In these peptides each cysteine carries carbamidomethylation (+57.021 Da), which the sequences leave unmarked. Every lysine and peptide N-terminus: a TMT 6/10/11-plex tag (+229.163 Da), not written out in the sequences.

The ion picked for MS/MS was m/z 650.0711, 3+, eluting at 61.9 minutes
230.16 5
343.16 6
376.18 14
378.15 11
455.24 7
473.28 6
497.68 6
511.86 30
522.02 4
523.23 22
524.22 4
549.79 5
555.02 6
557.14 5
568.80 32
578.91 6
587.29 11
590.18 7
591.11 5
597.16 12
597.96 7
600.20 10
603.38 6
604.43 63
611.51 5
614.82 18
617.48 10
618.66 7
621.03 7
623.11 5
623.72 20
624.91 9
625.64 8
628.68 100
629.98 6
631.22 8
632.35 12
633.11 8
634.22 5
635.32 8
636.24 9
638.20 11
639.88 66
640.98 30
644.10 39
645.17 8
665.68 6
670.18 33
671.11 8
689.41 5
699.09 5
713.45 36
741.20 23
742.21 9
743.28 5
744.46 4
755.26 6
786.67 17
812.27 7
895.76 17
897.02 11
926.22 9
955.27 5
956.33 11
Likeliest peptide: KPAPGLNAAFFK
Est. probability: 99%
PTMs: only the fixed ones; Share of listed intensity explained: 48%; Protein match: ATP-binding cassette sub-family D member 2 (Abcd2, Q61285); Position in protein: 75-86; Protein's organism: Mus musculus; Precursor neutral mass: 1947.191 Da; Order not shown by the fragments: P2-A3, P4-L6
Annotated peaks: y1 376.18; b3 2+ 378.15; b6 2+ 511.86; y2 523.23; y2 isotope 524.22; b7 2+ 568.80; b1 587.29; y9 2+ 597.16; b8 2+ 604.43; b9 2+ 639.88; precursor-H2O 3+ 644.10; y3 670.18; y3 isotope 671.11; b10 2+ 713.45; y4 741.20; y4 isotope 742.21; b11 2+ 786.67; y5 812.27

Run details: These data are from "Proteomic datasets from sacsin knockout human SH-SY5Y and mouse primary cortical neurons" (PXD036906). Sample organism: Mus musculus. Digestion enzyme: trypsin. Dissociation method: CID. MS2 resolution: low (0.5 m/z tolerance).